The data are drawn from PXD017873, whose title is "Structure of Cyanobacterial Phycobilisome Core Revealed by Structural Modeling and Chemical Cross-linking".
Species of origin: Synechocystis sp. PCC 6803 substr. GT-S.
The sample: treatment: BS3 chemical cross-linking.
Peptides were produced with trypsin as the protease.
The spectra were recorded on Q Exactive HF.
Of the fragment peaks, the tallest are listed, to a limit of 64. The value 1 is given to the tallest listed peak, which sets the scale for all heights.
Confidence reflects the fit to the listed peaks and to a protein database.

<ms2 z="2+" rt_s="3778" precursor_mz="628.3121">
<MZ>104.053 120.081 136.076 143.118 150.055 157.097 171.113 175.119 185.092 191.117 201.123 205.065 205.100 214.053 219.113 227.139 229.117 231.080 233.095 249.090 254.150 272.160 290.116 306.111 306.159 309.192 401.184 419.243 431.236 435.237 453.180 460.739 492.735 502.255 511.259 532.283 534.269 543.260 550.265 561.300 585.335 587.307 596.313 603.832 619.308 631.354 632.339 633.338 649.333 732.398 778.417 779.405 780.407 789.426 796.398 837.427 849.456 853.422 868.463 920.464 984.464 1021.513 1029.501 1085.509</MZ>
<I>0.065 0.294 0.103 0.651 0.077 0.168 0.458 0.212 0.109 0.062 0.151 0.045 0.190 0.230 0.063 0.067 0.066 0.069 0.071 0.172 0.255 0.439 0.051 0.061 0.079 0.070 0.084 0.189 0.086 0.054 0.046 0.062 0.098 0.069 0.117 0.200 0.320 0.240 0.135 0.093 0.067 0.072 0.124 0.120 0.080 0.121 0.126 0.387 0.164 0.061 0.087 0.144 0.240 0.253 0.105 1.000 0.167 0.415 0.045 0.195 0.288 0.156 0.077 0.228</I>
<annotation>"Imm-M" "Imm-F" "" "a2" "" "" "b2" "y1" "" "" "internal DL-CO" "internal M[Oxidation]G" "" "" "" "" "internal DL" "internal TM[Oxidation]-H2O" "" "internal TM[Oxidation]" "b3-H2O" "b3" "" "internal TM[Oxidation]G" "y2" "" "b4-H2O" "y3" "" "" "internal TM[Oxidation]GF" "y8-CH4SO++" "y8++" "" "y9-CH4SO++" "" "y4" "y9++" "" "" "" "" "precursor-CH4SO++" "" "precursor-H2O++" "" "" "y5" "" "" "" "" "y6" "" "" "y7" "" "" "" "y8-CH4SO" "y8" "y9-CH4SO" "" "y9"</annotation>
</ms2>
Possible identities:
#1 GITM[Oxidation]GFVDLMR | 0.99
Mods: oxidation on M4; Formula: C54H90N14O16S2; Theoretical neutral mass: 1254.6101 Da; Precursor error: -0.3 ppm; Matched intensity: 64%; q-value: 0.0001; Protein: Ribulose bisphosphate carboxylase large chain (cbbL, P54205); Taxon: Synechocystis sp.; Neutral mass: 1254.610 Da; Order not fixed by the main ion series: G1-I2